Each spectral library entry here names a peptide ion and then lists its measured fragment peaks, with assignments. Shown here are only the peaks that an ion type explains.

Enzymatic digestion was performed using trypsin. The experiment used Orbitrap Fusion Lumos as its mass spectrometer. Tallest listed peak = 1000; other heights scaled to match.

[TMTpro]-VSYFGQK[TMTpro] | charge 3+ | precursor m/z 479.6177
120.081:1000 "immonium F"
136.075:289 "immonium Y"
205.097:46 "internal-FG"
226.164:42 "y1 2+"
281.679:166 "y2-NH3 2+"
305.214:167 "intact tag"
310.191:33 "y3-NH3 2+"
376.288:104 "a1"
404.282:320 "b1"
451.320:872 "y1"
473.304:247 "b2-H2O"
491.314:848 "b2"
561.367:26 "y2-H2O"
562.352:144 "y2-NH3"
579.378:118 "y2"
619.373:154 "y3-NH3"
626.382:375 "a3"
636.398:335 "y3"
654.377:877 "b3"
773.447:68 "a4"
783.465:27 "y4"
801.446:90 "b4"
858.465:49 "b5"
ID confidence: 0.99

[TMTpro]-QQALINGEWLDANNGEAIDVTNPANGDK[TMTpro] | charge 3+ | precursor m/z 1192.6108
159.092:220 "immonium W"
301.114:161 "internal-NGE"
433.275:183 "b1"
451.322:389 "y1"
453.254:306 "y6 2+"
561.333:233 "b2"
566.349:280 "y2"
623.367:512 "y3"
632.371:467 "b3"
737.410:333 "y4"
745.454:991 "b4"
808.453:171 "y5"
858.536:772 "b5"
905.500:1000 "y6"
972.579:242 "b6"
1019.547:332 "y7"
1029.592:157 "b7"
1120.591:247 "y8"
1141.623:143 "b8-NH3"
1158.646:457 "b8"
1159.647:551 "b8 13C"
1334.694:211 "y10"
1518.821:175 "y12"
ID confidence: 0.99